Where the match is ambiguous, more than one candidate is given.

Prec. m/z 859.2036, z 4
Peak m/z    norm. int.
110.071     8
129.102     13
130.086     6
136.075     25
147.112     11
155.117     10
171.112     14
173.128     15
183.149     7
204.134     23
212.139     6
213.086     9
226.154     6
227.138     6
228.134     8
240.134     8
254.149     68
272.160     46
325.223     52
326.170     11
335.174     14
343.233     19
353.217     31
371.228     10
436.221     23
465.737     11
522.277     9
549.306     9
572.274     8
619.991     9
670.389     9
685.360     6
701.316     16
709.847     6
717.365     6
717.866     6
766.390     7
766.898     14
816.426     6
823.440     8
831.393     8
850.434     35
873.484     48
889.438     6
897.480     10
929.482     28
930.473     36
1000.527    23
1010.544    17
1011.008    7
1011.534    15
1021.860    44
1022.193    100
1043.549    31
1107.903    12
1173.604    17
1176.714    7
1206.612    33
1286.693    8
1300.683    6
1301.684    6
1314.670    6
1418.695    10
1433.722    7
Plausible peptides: not identified

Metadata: Sample conditions: organism: microbial mat metagenome (Epsilon- and Gammaproteobacteria); material: filamentous microbial biofilm; setting: shallow-water marine gas vent, about 3 m depth; extract: total protein, Laemmli buffer and urea, in-gel trypsin digest; method: label-free nanoLC-MS/MS, C18, Q Exactive HF, data-dependent acquisition. Cleaved with trypsin.